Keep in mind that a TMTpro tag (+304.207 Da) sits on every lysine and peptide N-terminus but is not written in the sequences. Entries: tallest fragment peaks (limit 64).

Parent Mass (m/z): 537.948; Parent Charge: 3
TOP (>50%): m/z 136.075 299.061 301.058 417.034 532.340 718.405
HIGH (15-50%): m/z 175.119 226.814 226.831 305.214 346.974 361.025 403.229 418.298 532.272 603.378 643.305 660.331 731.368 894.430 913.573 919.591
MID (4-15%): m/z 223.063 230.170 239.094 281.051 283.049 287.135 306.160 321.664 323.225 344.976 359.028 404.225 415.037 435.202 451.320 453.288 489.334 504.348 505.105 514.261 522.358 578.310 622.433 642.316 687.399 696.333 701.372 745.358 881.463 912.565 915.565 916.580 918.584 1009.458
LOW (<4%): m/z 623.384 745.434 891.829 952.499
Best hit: LNADYAQEVER (confident)
Modified residues: only the fixed ones
Chemical formula: C63[13C]7H111N17[15N]2O24
Explained intensity: 48%
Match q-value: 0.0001
Protein match: Chemotaxis protein (Bd0663, Q6MQ24)
Precursor neutral mass: 1610.822 Da
Peaks accounted for:
136.075 → imm. Y
175.119 → y1
287.135 → y2-NH3
305.214 → tag ion
321.664 → y5-H2O^2+
403.229 → y3
418.298 → b1
504.348 → a2
514.261 → y4-H2O
532.272 → y4
532.340 → b2
603.378 → b3
642.316 → y5-H2O
643.305 → y5-NH3
660.331 → y5
701.372 → b4-NH3
718.405 → b4
731.368 → y6
881.463 → b5
894.430 → y7
952.499 → b6
1009.458 → y8

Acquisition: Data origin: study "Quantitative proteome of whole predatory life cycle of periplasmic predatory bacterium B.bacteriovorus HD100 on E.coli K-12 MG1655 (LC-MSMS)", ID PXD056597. The specimen is from Bdellovibrio bacteriovorus HD100. Sample conditions: strain: HD100 and K-12 MG1655; material: cell pellet; genotype: wild type; medium: Ca/HEPES buffer. The protease here was trypsin. Mass spectrometer used: Orbitrap Fusion Lumos.